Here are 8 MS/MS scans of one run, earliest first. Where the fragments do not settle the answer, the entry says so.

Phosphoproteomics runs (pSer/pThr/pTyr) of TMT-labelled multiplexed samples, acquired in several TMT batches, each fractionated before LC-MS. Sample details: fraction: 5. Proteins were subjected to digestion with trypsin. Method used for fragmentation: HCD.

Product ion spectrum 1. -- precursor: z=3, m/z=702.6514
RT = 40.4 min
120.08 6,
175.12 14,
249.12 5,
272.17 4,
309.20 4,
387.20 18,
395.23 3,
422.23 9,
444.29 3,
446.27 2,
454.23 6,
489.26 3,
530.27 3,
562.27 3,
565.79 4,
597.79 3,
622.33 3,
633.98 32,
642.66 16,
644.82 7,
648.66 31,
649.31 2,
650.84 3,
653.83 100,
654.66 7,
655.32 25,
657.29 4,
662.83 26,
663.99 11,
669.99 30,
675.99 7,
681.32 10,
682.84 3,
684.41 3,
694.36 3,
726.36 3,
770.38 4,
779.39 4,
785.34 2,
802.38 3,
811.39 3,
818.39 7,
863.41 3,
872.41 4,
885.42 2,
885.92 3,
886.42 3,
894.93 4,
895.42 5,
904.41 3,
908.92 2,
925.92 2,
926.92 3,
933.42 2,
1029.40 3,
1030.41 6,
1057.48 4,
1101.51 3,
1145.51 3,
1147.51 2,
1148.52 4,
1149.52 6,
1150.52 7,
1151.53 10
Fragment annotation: 175.12 -> y1 | 387.20 -> y3 | 454.23 -> b5^2 | 562.27 -> b7^2 | 597.79 -> b8^2 | 682.84 -> b10^2 | 726.36 -> b11^2 | 1101.51 -> y11-98 | 811.39 -> b13-98^2 | 669.99 -> parent-98^3 | 681.32 -> parent-64^3
Best hit: [TMTpro]-RPSM[Oxidation]DSEALGSTS[Phospho]PDR (leaning)
Neutral mass: 2104.932 Da

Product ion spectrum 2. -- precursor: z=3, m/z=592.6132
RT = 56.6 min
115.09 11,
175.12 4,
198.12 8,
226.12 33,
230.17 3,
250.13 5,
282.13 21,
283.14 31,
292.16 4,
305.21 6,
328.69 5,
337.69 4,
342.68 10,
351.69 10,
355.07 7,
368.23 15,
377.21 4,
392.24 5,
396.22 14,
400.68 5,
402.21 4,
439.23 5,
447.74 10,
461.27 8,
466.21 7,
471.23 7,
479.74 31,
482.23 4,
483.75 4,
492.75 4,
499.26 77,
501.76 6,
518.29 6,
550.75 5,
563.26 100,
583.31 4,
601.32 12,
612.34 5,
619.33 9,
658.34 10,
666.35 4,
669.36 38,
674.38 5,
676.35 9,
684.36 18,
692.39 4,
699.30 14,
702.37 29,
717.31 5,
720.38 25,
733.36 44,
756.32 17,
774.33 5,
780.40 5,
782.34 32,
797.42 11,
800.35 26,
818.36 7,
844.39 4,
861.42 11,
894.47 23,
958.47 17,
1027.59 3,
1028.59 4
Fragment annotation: 175.12 -> y1 | 466.21 -> y4 | 563.26 -> y5 | 282.13 -> y5^2 | 733.36 -> y7 | 861.42 -> y8 | 958.47 -> y9 | 479.74 -> y9^2 | 392.24 -> b1 | 717.31 -> b4 | 818.36 -> b5 | 402.21 -> y4-64 | 499.26 -> y5-64 | 250.13 -> y5-64^2 | 612.34 -> y6-64 | 669.36 -> y7-64 | 797.42 -> y8-64 | 844.39 -> y8-17 | 894.47 -> y9-64 | 447.74 -> y9-64^2 | 471.23 -> y9-17^2 | 461.27 -> b2-98 | 518.29 -> b3-98 | 619.33 -> b4-98 | 699.30 -> b4-18 | 720.38 -> b5-98 | 800.35 -> b5-18 | 198.12 -> int. PQ-28 | 226.12 -> int. PQ | 283.14 -> int. PQG | 396.22 -> int. PQGL | 305.21 -> whole tag
Best hit: [TMTpro]-SS[Phospho]GTTPQGLPGSM[Oxidation]R (fairly confident)
Molecular formula: C63[13C]7H120N19[15N]2O28PS | Monoisotopic mass: 1774.8246 Da | Explained intensity: 70% | Backbone bonds with an ion: 8 of 13 | Neutral mass: 1774.818 Da

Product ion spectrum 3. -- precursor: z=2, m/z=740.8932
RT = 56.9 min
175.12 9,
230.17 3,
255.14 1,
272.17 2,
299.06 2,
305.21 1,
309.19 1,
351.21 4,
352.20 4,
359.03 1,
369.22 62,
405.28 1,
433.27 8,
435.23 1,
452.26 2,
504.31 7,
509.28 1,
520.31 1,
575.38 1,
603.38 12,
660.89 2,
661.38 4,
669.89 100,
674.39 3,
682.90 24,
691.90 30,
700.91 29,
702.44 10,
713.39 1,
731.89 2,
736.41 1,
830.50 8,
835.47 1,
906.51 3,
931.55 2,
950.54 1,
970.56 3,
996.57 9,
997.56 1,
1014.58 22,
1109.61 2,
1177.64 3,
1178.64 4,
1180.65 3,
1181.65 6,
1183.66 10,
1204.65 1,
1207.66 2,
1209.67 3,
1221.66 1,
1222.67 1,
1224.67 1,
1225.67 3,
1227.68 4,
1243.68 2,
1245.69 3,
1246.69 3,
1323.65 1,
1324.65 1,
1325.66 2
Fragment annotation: 175.12 -> y1 | 272.17 -> y2 | 369.22 -> y3 | 433.27 -> b1 | 504.31 -> b2 | 603.38 -> b3 | 702.44 -> b4 | 830.50 -> b5 | 931.55 -> b6 | 255.14 -> y2-17 | 351.21 -> y3-18 | 352.20 -> y3-17 | 452.26 -> y4-98 | 950.54 -> y9-98 | 1014.58 -> b7-98 | 405.28 -> a1 | 575.38 -> a3 | 691.90 -> parent-98^2 | 731.89 -> parent-18^2 | 305.21 -> whole tag
Best hit: [TMTpro]-QAVVQTT[Phospho]PPR (confident)
Molecular formula: C55[13C]7H107N16[15N]2O21P | Monoisotopic mass: 1479.7771 Da | Explained intensity: 43% | Backbone bonds with an ion: 9 of 9 | Neutral mass: 1479.772 Da

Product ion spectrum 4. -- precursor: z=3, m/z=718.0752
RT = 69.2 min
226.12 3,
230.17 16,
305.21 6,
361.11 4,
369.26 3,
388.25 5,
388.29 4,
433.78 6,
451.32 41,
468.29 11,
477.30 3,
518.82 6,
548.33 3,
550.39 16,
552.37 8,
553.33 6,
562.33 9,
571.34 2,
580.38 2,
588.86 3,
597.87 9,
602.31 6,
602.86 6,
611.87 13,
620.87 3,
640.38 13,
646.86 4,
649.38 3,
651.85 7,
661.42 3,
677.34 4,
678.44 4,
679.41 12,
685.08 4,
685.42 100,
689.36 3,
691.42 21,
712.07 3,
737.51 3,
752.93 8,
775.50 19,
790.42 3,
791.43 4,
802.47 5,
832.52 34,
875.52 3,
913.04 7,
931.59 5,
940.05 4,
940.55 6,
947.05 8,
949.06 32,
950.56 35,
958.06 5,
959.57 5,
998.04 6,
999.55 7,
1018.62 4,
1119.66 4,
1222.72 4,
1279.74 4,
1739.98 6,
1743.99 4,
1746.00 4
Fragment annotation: 451.32 -> y1 | 550.39 -> y2 | 678.44 -> y3 | 775.50 -> y4 | 388.25 -> y4^2 | 832.52 -> y5 | 931.59 -> y6 | 1018.62 -> y7 | 1119.66 -> y8 | 737.51 -> b1 | 369.26 -> b1^2 | 433.78 -> b2^2 | 689.36 -> b7^2 | 661.42 -> y3-17 | 468.29 -> b3-98^2 | 518.82 -> b4-98^2 | 562.33 -> b5-98^2 | 602.31 -> b5-18^2 | 1222.72 -> b6-98 | 611.87 -> b6-98^2 | 651.85 -> b6-18^2 | 1279.74 -> b7-98 | 640.38 -> b7-98^2 | 752.93 -> b9-98^2 | 802.47 -> b10-98^2 | 685.42 -> parent-98^3 | 712.07 -> parent-18^3 | 226.12 -> int. PQ | 305.21 -> whole tag
Best hit: [TMTpro]-K[TMTpro]ES[Phospho]TSVGPQVK[TMTpro] (fairly confident)
Molecular formula: C73[13C]21H162N17[15N]6O30P | Monoisotopic mass: 2151.2122 Da | Explained intensity: 58% | Backbone bonds with an ion: 10 of 10 | Neutral mass: 2151.204 Da

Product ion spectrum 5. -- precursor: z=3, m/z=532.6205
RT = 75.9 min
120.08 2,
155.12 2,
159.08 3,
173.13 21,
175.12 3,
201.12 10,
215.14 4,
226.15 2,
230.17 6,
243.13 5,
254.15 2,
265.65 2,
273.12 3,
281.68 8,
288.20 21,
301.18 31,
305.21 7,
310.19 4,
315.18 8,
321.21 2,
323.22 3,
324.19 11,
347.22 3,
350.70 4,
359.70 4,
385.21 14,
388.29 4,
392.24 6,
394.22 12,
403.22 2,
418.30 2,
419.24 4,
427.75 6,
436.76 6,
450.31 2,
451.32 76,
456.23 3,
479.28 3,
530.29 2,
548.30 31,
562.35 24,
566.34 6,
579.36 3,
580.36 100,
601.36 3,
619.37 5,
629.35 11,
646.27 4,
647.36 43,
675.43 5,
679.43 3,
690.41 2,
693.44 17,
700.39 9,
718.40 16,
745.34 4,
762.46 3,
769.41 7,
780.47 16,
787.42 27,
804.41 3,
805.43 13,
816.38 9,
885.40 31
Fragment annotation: 451.32 -> y1 | 580.36 -> y2 | 693.44 -> y3 | 347.22 -> y3^2 | 780.47 -> y4 | 392.24 -> b1 | 479.28 -> b2 | 646.27 -> b3 | 745.34 -> b4 | 816.38 -> b5 | 562.35 -> y2-18 | 281.68 -> y2-18^2 | 675.43 -> y3-18 | 762.46 -> y4-18 | 548.30 -> b3-98 | 647.36 -> b4-98 | 718.40 -> b5-98 | 805.43 -> b6-98 | 885.40 -> b6-18 | 159.08 -> int. AS | 173.13 -> int. SL-28 | 201.12 -> int. SL | 215.14 -> int. LE-28 | 243.13 -> int. LE | 305.21 -> whole tag
Best hit: [TMTpro]-SSS[Phospho]VASLEK[TMTpro] (fairly confident)
Molecular formula: C53[13C]14H117N12[15N]4O25P | Monoisotopic mass: 1594.8464 Da | Explained intensity: 65% | Backbone bonds with an ion: 8 of 8 | Neutral mass: 1594.840 Da

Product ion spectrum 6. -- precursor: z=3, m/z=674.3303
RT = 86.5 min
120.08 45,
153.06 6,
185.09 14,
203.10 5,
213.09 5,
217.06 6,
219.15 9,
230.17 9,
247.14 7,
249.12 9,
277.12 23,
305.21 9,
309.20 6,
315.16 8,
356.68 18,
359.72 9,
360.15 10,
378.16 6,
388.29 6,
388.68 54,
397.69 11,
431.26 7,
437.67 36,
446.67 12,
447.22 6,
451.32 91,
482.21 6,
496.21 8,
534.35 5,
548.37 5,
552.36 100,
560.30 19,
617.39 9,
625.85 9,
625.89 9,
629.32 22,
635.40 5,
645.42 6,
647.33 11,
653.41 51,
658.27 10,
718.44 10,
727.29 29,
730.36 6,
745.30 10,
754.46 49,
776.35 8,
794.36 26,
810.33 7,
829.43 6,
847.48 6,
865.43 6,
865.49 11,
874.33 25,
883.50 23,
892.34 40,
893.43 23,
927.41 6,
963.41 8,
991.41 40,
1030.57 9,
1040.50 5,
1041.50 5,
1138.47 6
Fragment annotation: 451.32 -> y1 | 552.36 -> y2 | 653.41 -> y3 | 754.46 -> y4 | 883.50 -> y5 | 1030.57 -> y6 | 658.27 -> b3 | 745.30 -> b4 | 892.34 -> b5 | 991.41 -> b6 | 1138.47 -> b7 | 534.35 -> y2-18 | 635.40 -> y3-18 | 865.49 -> y5-18 | 431.26 -> b2-98 | 560.30 -> b3-98 | 647.33 -> b4-98 | 727.29 -> b4-18 | 794.36 -> b5-98 | 874.33 -> b5-18 | 893.43 -> b6-98 | 927.41 -> b6-64 | 1040.50 -> b7-98 | 963.41 -> a6 | 185.09 -> int. TT-18 | 203.10 -> int. TT | 219.15 -> int. VF-28 | 247.14 -> int. VF | 249.12 -> int. FE-28 | 277.12 -> int. FE | 360.15 -> int. FET-18 | 378.16 -> int. FET | 120.08 -> F immonium | 305.21 -> whole tag | 1041.50 -> b7-98 13C
Best hit: [TMTpro]-GS[Phospho]ESM[Oxidation]VFETTTK[TMTpro] (confident)
Molecular formula: C71[13C]14H140N15[15N]4O32PS | Monoisotopic mass: 2019.9721 Da | Explained intensity: 70% | Backbone bonds with an ion: 9 of 11 | Neutral mass: 2019.969 Da

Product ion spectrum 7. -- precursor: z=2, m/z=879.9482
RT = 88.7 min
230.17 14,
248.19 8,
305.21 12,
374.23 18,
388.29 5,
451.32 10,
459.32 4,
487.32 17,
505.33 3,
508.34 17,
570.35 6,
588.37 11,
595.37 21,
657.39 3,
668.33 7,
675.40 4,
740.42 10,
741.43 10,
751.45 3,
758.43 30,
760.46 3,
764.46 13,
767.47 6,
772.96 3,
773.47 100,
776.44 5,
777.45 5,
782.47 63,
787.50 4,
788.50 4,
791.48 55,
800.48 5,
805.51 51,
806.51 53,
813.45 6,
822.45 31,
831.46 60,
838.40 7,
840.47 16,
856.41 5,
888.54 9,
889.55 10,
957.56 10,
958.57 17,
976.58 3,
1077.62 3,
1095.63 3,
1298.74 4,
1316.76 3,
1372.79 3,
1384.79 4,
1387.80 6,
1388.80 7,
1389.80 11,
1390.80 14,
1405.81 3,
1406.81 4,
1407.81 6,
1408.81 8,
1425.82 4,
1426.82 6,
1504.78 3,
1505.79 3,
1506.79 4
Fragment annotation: 451.32 -> y1 | 508.34 -> y2 | 595.37 -> y3 | 805.51 -> y5 | 787.50 -> y5-18 | 788.50 -> y5-17 | 888.54 -> y6-98 | 487.32 -> b2-98 | 588.37 -> b3-98 | 668.33 -> b3-18 | 675.40 -> b4-98 | 856.41 -> b5-98 | 305.21 -> whole tag | 806.51 -> y5 13C
Best hit: [TMTpro]-S[Phospho]ITST[Phospho]PLSGK[TMTpro] (fairly confident)
Molecular formula: C58[13C]14H127N13[15N]4O28P2 | Monoisotopic mass: 1757.8863 Da | Explained intensity: 26% | Backbone bonds with an ion: 4 of 9 | Neutral mass: 1757.882 Da

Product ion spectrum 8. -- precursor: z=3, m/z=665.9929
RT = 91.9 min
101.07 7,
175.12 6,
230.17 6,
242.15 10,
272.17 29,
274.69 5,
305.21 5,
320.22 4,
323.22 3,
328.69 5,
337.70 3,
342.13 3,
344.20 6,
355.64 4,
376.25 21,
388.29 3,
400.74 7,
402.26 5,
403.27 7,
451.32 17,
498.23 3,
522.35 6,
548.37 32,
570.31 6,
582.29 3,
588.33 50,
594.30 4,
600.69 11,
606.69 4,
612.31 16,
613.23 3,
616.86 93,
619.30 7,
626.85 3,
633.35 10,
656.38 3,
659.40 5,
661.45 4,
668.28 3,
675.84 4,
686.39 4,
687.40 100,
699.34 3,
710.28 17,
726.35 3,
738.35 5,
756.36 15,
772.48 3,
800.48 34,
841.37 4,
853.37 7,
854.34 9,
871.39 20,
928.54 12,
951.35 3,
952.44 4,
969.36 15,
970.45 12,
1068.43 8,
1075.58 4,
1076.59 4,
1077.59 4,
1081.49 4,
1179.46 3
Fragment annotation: 175.12 -> y1 | 272.17 -> y2 | 613.23 -> y5 | 710.28 -> y6 | 355.64 -> y6^2 | 854.34 -> y8 | 969.36 -> y9 | 1068.43 -> y10 | 376.25 -> b1 | 588.33 -> b3 | 687.40 -> b4 | 800.48 -> b5 | 928.54 -> b6 | 612.31 -> y6-98 | 699.34 -> y7-98 | 756.36 -> y8-98 | 871.39 -> y9-98 | 951.35 -> y9-18 | 970.45 -> y10-98 | 1179.46 -> y11-17 | 659.40 -> a4 | 772.48 -> a5 | 242.15 -> int. LQ | 101.07 -> Q immonium | 305.21 -> whole tag
Best hit: [TMTpro]-APDVLQVDGSPSSS[Phospho]PR (leaning); else [TMTpro]-APDVLQVDGSPSS[Phospho]SPR (doubtful); else [TMTpro]-APDVLQVDGSPS[Phospho]SSPR (doubtful)
The peaks do not settle the modification site.
Neutral mass: 1994.957 Da